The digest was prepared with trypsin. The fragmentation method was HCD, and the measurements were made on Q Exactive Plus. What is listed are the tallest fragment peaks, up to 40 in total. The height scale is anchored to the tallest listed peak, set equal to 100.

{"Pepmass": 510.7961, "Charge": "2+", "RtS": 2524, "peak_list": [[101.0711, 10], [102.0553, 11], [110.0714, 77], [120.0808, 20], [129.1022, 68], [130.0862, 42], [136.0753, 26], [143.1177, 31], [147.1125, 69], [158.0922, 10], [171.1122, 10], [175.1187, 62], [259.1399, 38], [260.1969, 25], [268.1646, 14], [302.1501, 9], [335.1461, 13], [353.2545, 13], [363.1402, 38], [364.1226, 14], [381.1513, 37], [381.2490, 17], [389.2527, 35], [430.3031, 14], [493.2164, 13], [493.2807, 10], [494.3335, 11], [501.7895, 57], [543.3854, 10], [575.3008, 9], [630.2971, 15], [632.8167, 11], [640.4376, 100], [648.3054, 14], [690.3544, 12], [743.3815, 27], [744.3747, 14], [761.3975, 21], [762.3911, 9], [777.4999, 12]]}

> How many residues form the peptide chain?
Residues: 9.

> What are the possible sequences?
ENHPLGILK
Confidence in the match: 99%

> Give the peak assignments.
147.11	y1
260.20	y2
430.30	y4
543.39	y5
640.44	y6
777.50	y7
389.25	y7++
381.15	b3
648.31	b6
761.40	b7
129.10	y1-H2O
130.09	y1-NH3
363.14	b3-H2O
364.12	b3-NH3
630.30	b6-H2O
743.38	b7-H2O
744.37	b7-NH3
102.06	a1
501.79	p-H2O++
143.12	LG-CO internal
171.11	LG internal
268.16	PLG internal
381.25	PLGI internal
494.33	PLGIL internal
110.07	immonium H